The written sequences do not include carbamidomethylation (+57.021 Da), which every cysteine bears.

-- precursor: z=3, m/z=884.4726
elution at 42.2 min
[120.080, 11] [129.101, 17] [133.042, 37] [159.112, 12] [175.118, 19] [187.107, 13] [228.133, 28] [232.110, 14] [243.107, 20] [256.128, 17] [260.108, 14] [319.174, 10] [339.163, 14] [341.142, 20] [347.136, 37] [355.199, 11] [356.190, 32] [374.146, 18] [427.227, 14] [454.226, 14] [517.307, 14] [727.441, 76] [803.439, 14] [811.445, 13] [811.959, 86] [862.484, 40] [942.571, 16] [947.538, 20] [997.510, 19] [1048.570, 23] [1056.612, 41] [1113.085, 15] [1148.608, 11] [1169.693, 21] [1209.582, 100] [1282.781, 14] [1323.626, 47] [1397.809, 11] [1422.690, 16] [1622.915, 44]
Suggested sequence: LNQAESDGLTPQDLINSKPISAAIR
Assignment confidence: 99%
Other contenders: n/a
Modified residues: none; Precursor error: +1.3 ppm; Explained intensity: 60%; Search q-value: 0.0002; Residues the ladder does not order: L1-N2, S6-D7, G8-L9, P11-Q12, S17-K18, P19-I20, S21-I24
Assignments: 175.118: y1 | 517.307: y5 | 727.441: y7 | 942.571: y9 | 1056.612: y10 | 1169.693: y11 | 1282.781: y12 | 1397.809: y13 | 1622.915: y15 | 811.959: y15(2+) | 862.484: y16(2+) | 947.538: y18(2+) | 1048.570: y20(2+) | 1113.085: y21(2+) | 1148.608: y22(2+) | 228.133: b2 | 356.190: b3 | 427.227: b4 | 803.439: y15-NH3(2+) | 339.163: b3-NH3 | 243.107: NQ internal | 341.142: PQD internal | 454.226: PQDL internal
Probable second peptide in the scan: SVCVNPDADFFVVGSR (2+), giving 187.107: b2 | 347.136: b3 | 811.445: y7 | 997.510: y9 | 1209.582: y11 | 1323.626: y12 | 1422.690: y13

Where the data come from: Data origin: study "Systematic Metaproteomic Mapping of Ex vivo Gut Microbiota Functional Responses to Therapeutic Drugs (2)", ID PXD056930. Conditions of this sample: organism: human gut metagenome; material: feces (ex vivo cultured gut microbiota). The proteins underwent trypsin digestion. Peptides were fragmented with HCD and the spectra were recorded on Orbitrap Exploris 480.